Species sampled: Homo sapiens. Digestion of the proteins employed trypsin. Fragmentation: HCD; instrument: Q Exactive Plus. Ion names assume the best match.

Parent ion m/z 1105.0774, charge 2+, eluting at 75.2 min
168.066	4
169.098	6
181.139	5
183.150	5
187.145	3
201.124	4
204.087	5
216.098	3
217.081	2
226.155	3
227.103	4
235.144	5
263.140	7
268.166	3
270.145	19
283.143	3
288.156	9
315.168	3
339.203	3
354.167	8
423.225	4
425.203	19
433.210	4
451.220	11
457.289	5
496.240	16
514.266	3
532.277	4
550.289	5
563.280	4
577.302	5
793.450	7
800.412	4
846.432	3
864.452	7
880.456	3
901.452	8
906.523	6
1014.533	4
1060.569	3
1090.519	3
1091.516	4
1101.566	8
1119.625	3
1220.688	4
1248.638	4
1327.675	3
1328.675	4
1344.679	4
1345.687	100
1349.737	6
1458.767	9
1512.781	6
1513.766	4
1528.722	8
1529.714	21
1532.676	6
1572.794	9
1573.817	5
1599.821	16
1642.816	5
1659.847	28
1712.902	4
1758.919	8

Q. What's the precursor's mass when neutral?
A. Using (m/z − 1.00728) × 2, the mass is 2208.140 Da.

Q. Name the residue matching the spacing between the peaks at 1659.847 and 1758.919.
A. Gap of 99.072 observed, consistent with residue mass 99.068 for valine (V).

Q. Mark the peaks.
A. 181.14 y1, 457.29 y3, 901.45 y7, 1014.53 y8, 1101.57 y9, 1248.64 y10, 1345.69 y11, 1458.77 y12, 1659.85 y14, 1758.92 y15, 288.16 b3, 451.22 b4, 550.29 b5, 864.45 b8, 1327.68 y11-18, 1328.68 y11-17, 1642.82 y14-17, 270.15 b3-18, 433.21 b4-18, 532.28 b5-18, 846.43 b8-18, 423.23 a4, 201.12 TV internal, 216.10 TN internal, 235.14 VY-28 internal, 263.14 VY internal, 315.17 SNL internal

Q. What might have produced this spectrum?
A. STVYVSNLPFSLTNNDLYR(+6) (0.90)

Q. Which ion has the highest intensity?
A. The peak at m/z 1345.687 is y11: the last 11 residues (PFSLTNNDLYR), charge 1+.

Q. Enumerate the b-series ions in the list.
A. b3, b4, b5 and b8.

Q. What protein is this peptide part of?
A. Zinc finger CCHC-type and RNA-binding motif-containing protein 1 (ZCRB1, Q8TBF4), residues 10 to 28.